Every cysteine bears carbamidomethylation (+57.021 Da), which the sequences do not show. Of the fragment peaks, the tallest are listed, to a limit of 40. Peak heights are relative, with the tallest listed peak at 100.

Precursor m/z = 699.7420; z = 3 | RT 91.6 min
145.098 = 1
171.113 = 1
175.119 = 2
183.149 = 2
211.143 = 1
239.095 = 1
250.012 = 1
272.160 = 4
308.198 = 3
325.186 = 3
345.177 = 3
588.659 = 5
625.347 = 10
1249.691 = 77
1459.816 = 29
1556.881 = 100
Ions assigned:
y(1): 175.119
y(10): 1249.691
y(10)++: 625.347
y(12): 1459.816
y(13): 1556.881
b(3): 272.160
b(4)-H2O: 325.186
a(2): 145.098
int AV: 171.113
int PL-CO: 183.149
int PL: 211.143
int PPL: 308.198
Peptide: TAVAVVPPLPIFSPELYKR
Match confidence: 90%
PTMs: none
Elemental formula: C101H161N23O25
Bond coverage: 5 of 18
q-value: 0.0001
From protein: DNA-directed RNA polymerase subunit beta C-terminal section (rpoB2, Q8HTL7)
Observed mass: 2096.204 Da

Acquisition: Species: Chlamydomonas reinhardtii. Peptides were generated by digestion with trypsin. The spectra were recorded on Q Exactive HF.